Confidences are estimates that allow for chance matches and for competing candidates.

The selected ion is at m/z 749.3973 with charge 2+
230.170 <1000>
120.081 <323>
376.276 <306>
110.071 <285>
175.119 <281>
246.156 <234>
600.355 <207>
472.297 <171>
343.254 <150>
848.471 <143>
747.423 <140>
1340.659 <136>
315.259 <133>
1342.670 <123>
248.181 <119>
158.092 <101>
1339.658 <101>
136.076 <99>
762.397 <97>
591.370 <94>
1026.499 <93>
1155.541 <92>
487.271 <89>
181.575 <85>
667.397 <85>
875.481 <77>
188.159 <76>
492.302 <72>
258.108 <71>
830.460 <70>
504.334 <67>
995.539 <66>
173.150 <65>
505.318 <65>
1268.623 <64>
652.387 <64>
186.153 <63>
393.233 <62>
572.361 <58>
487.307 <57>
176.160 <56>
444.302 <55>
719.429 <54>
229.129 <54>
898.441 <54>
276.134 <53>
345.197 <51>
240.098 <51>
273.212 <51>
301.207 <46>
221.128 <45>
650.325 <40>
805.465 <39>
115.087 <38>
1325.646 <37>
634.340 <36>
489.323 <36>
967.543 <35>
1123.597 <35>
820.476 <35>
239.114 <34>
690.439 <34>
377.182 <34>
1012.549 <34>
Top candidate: (tmt)-LEQFTFQEAR
Probability: 99%
Calculated monoisotopic mass: 1496.7826 Da
Error: -1.7 ppm
Intensity explained: 54%
Backbone bonds with an ion: 9 of 9
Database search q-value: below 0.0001
Protein match: Aggrecan core protein (Acan, Q61282)
Taxon: Mus musculus
Neutral mass: 1496.780 Da
Residues the ladder does not order: none
Ions assigned: 120.081 -> imm. F, 158.092 -> y1-17, 175.119 -> y1, 229.129 -> y2-17, 230.170 -> tag ion, 246.156 -> y2, 315.259 -> a1, 343.254 -> b1, 377.182 -> internal QFT, 444.302 -> a2, 472.297 -> b2, 572.361 -> a3, 600.355 -> b3, 650.325 -> y5, 719.429 -> a4, 747.423 -> b4, 820.476 -> a5, 830.460 -> b5-18, 848.471 -> b5, 898.441 -> y7, 967.543 -> a6, 995.539 -> b6, 1026.499 -> y8, 1123.597 -> b7, 1155.541 -> y9

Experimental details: The sample was prepared from Mus musculus. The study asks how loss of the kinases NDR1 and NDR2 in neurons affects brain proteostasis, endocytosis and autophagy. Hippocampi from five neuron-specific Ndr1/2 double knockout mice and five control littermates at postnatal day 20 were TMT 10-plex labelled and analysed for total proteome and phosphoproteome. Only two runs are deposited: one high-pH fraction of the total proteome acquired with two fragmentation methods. Experimental condition: strain: C57BL/6J background; material: hippocampus; time: postnatal day 20; extract: total proteome (phospho-enrichment flow-through), high-pH reversed-phase fraction; tmt mix: 5 control and 5 Ndr1/2 double knockout hippocampi; fraction: high-pH fraction 4. Digestion: trypsin. Precursors were fragmented using HCD; instrument: Orbitrap Eclipse.